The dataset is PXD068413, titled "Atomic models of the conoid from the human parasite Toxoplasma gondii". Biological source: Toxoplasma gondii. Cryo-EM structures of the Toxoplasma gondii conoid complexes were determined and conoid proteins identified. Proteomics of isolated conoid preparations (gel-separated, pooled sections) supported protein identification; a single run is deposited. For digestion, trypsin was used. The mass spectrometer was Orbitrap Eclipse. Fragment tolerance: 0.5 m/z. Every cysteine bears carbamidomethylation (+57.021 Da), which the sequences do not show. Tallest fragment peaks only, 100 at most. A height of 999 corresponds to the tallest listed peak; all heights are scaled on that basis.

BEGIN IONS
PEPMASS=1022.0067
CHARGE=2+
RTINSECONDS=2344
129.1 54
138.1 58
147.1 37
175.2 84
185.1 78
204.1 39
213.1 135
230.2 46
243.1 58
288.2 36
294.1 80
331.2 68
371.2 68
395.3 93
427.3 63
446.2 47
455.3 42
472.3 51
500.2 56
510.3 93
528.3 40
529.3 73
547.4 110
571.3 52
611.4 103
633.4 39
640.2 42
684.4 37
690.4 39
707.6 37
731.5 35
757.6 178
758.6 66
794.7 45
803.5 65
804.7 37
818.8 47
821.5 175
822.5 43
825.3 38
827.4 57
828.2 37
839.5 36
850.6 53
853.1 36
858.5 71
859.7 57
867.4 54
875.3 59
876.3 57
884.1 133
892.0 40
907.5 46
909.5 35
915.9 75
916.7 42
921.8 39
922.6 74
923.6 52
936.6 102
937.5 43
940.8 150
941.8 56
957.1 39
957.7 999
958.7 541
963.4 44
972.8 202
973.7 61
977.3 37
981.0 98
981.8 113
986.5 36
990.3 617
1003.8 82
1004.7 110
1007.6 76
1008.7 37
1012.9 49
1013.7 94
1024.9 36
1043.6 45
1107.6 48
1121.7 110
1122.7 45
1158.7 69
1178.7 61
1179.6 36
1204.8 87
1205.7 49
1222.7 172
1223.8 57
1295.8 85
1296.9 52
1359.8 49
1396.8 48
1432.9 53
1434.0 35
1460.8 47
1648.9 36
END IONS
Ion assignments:
y1 +K	147.1
y2 +M[Oxidation]	294.1
y3 +T	395.3
y4 +D	510.3
y5 +T	611.4
y8 +TPI	922.6
y10 +AN	1107.6
y12 +HD	1359.8
y13 +T	1460.8
b2 +IV	213.1
b4 +LE	455.3
b6 +QT	684.4
b8 +HD	936.6
b9 +A	1007.6
b10 +N	1121.7
b13 +TPI	1432.9
b15 +TD	1648.9
y1-H2O	129.1
b11-H2O	1204.8
a4	427.3
b7 or y7	821.5
y11 or b11	1222.7
y8 13C	923.6
b8 13C	937.5
b9 13C	1008.7
b10 13C	1122.7
b13 13C	1434.0
Putative IDs:
#1 IVLEQTHDANTPITDTM[Oxidation]K: firm, 99%
Calculated mass: 2041.9990 Da
Cleavages seen: 12 of 17
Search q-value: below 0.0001
Taxon: Toxoplasma gondii
Observed mass: 2041.999 Da
Residues the ladder does not order: I1-V2, L3-E4, H7-D8, T11-I13